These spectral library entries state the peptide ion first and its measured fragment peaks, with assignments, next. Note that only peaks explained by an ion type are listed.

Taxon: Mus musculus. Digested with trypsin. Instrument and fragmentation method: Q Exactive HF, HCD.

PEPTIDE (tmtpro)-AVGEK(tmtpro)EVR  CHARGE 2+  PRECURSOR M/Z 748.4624
175.120 | 91 y1
274.188 | 100 y2
305.215 | 27 whole tag
376.252 | 57 b1
475.323 | 25 b2
611.871 | 25 b6 2+
661.389 | 28 b4
718.447 | 10 int. VGEK(tmtpro)
739.949 | 95 parent-NH3 2+
835.536 | 68 y4
1004.578 | 12 y6-NH3
1021.600 | 39 y6
1120.669 | 50 y7
1222.732 | 31 b6
Match confidence: near certain

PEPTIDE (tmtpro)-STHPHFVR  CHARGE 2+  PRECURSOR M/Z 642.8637
110.072 | 36 immonium H
175.120 | 65 y1
382.189 | 33 int. PHF
392.249 | 10 b1
421.257 | 24 y3
432.738 | 34 b5 2+
481.257 | 35 int. PHFV
493.296 | 26 b2
506.273 | 11 b6 2+
541.291 | 10 y4-NH3
555.809 | 11 b7 2+
602.361 | 42 a3
612.345 | 23 b3-H2O
630.356 | 94 b3
634.349 | 11 parent-NH3 2+
638.343 | 59 y5-NH3
655.369 | 100 y5
792.429 | 29 y6
864.469 | 25 b5
893.478 | 22 y7
Match confidence: near certain

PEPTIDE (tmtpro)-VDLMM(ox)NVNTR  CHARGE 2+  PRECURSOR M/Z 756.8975
175.119 | 15 y1
259.141 | 4 y2-NH3
305.215 | 8 whole tag
373.184 | 6 y3-NH3
376.288 | 9 a1
404.283 | 12 b1
519.311 | 21 b2
603.323 | 8 y5
632.396 | 13 b3
686.360 | 4 y6-CH4SO
724.899 | 100 parent-CH4SO 2+
763.437 | 14 b4
817.401 | 5 y7-CH4SO
846.474 | 4 b5-CH4SO
930.485 | 48 y8-CH4SO
960.517 | 7 b6-CH4SO
994.484 | 4 y8
1045.513 | 15 y9-CH4SO
1219.626 | 9 b8-H2O
Match confidence: near certain

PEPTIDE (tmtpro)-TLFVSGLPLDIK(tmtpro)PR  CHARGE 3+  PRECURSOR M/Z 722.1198
120.081 | 26 immonium F
175.120 | 10 y1
255.146 | 8 y2-NH3
272.172 | 22 y2
305.215 | 15 whole tag
326.172 | 13 int. PLD
406.263 | 29 b1
409.284 | 32 y4 2+
519.348 | 42 b2
571.867 | 33 y7 2+
638.423 | 11 a3
666.417 | 76 b3
704.478 | 7 y3
765.487 | 27 b4
817.561 | 56 y4
852.519 | 15 b5
871.561 | 13 int. PLDIK(tmtpro)
891.530 | 15 b6-H2O
909.540 | 43 b6
932.588 | 14 y5
994.631 | 8 a7
1004.613 | 13 b7-H2O
1022.624 | 19 b7
1045.671 | 8 y6
1142.726 | 100 y7
1312.832 | 18 y9
1399.864 | 42 y10
1498.932 | 19 y11
1646.003 | 14 y12
Match confidence: near certain